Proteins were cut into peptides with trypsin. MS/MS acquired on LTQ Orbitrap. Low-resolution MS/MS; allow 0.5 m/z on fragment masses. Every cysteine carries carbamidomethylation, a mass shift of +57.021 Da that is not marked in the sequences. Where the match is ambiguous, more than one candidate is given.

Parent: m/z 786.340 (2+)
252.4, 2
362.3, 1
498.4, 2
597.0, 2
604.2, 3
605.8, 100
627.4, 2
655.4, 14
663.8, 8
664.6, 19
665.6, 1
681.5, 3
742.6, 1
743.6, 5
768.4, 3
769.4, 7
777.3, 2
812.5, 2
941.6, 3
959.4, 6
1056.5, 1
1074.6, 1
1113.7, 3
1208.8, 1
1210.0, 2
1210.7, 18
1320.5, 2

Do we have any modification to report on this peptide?
Yes (a heavy SILAC label on R14).

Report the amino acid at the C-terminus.
It is arginine (R).

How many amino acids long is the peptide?
Length: 14 residues.

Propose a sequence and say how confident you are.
{"FDVPGDENAEMDAR[Label:13C(6)]": "99%"}

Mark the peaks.
252.4 [y2+] | 627.4 [y5+] | 812.5 [y7+] | 941.6 [y8+] | 1113.7 [y10+] | 1210.7 [y11+] | 605.8 [y11++] | 655.4 [y12++] | 362.3 [b3+] | 1074.6 [b10+] | 681.5 [y6-NH3+] | 597.0 [y11-H2O++] | 777.3 [precursor-H2O++]